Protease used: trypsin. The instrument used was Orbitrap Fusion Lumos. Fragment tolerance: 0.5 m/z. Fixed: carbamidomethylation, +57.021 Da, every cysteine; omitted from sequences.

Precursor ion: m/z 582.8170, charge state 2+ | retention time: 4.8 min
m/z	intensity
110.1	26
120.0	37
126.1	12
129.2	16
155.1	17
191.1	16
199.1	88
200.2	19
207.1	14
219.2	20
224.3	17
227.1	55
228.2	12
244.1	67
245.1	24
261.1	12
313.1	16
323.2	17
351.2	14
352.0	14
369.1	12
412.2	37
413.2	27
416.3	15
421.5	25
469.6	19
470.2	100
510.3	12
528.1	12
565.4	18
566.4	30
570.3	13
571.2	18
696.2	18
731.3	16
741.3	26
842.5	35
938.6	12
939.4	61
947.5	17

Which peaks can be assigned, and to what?
y1-H2O = 129.2, y4 = 470.2, b5 = 566.4, y6 = 696.2, y8 = 939.4

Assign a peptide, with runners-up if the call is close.
KPKDPEPPEK [strong, 90%]

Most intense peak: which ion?
That peak, m/z 470.2, is y4: the last 4 residues (PPEK), charge 1+.

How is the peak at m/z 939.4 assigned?
m/z: 939.4 | Ion: y8 | Description: the last 8 residues (KDPEPPEK), charge 1+

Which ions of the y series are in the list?
y4, y6 and y8.